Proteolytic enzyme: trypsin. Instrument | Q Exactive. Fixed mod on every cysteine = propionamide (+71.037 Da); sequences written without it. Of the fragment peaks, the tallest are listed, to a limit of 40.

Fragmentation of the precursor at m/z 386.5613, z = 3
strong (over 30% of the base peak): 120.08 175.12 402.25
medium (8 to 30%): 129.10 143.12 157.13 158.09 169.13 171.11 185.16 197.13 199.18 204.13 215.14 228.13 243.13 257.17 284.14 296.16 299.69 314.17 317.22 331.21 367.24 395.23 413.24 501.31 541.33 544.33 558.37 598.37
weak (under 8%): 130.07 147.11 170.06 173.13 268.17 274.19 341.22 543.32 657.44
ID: ELAVFPVAGVR
Probability correct: 0.99
Not ruled out: -
Elemental formula: C54H88N14O14; Monoisotopic mass: 1156.6604 Da; Matched intensity: 71%; Bond coverage: 9 of 10; Precursor neutral mass: 1156.662 Da; Residues the ladder does not order: E1-L2
Fragment matches:
* 120.08 = immonium F
* 143.12 = internal AV-CO
* 158.09 = y1-NH3
* 169.13 = internal PV-CO
* 171.11 = internal AV
* 175.12 = y1
* 197.13 = internal PV
* 215.14 = a2
* 228.13 = internal VAG
* 243.13 = b2
* 268.17 = internal PVA
* 274.19 = y2
* 296.16 = b3-H2O
* 299.69 = y6^2+
* 314.17 = b3
* 331.21 = y3
* 395.23 = b4-H2O
* 402.25 = y4
* 413.24 = b4
* 501.31 = y5
* 598.37 = y6